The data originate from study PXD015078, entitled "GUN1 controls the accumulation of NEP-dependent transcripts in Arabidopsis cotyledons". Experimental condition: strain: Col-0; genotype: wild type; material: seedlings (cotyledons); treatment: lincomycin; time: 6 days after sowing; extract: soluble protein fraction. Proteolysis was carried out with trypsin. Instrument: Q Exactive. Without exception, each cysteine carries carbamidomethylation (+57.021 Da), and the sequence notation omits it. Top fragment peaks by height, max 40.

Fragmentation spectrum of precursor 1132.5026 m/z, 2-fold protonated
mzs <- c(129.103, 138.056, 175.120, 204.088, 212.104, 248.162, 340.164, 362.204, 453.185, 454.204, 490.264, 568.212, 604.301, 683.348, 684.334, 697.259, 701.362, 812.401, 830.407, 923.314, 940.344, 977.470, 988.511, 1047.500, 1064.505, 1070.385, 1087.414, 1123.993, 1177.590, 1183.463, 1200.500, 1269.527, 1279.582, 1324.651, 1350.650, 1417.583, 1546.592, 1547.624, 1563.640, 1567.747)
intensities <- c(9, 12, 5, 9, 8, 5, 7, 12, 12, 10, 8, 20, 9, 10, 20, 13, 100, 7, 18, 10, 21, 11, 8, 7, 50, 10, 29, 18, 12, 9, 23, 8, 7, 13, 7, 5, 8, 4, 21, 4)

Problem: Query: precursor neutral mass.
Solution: A neutral mass of 2262.991 Da follows from (m/z − 1.00728) × 2.

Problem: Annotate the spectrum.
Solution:
* 248.162 = y2
* 362.204 = y3
* 490.264 = y4
* 604.301 = y5
* 701.362 = y6
* 830.407 = y7
* 977.470 = y8
* 1064.505 = y9
* 1177.590 = y10
* 1324.651 = y11
* 1567.747 = y13
* 453.185 = b4
* 568.212 = b5
* 697.259 = b6
* 940.344 = b8
* 1087.414 = b9
* 1200.500 = b10
* 1563.640 = b13
* 129.103 = y1-H2O
* 683.348 = y6-H2O
* 684.334 = y6-NH3
* 812.401 = y7-H2O
* 923.314 = b8-NH3
* 1070.385 = b9-NH3
* 1183.463 = b10-NH3
* 1269.527 = b11-H2O
* 1417.583 = b12-NH3
* 1123.993 = precursor-NH3^2
* 212.104 = int PN
* 340.164 = int PNQ
* 454.204 = int PNQN

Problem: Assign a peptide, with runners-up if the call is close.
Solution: NSNHDENEFISFEPNQNTK
Confidence in the match: almost certain

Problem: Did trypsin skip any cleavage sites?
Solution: The peptide contains none.

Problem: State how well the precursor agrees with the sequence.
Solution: The theoretical value, m/z 1132.4962, yields a relative error of +5.7 ppm.